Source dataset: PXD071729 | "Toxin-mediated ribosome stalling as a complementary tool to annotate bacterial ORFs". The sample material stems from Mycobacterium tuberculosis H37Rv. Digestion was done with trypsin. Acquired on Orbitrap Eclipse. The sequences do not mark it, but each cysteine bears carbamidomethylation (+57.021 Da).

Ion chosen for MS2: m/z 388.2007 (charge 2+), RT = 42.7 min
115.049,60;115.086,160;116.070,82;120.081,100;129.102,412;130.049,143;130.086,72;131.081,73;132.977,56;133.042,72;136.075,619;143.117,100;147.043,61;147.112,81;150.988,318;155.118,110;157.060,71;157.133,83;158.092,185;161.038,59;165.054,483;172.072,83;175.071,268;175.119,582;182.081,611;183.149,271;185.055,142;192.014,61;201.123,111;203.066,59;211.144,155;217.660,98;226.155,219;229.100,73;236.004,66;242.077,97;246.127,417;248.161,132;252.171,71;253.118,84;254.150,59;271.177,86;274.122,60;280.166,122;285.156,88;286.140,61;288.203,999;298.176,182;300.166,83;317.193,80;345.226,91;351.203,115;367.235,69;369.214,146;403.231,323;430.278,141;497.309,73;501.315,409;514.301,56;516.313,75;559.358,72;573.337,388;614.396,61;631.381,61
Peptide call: DSGIDLR, confident, 99%
Modified residues: none
Elemental formula: C31H54N10O13
Intensity explained: 30%
Backbone bonds with an ion: 5 of 6
Source protein: Possible segregation and condensation protein ScpB (scpB, I6XCB2)
Taxon: Mycobacterium tuberculosis
Peak labels:
158.092 → y1-NH3
175.071 → a2
175.119 → y1
185.055 → b2-H2O
203.066 → b2
242.077 → b3-H2O
271.177 → y2-NH3
286.140 → int(GID)
288.203 → y2
403.231 → y3
516.313 → y4
573.337 → y5
Further peaks fit a co-eluting peptide: CLAIAAR [z=2] - b2 274.122, y3 317.193, y4 430.278, y5 501.315, y6 614.396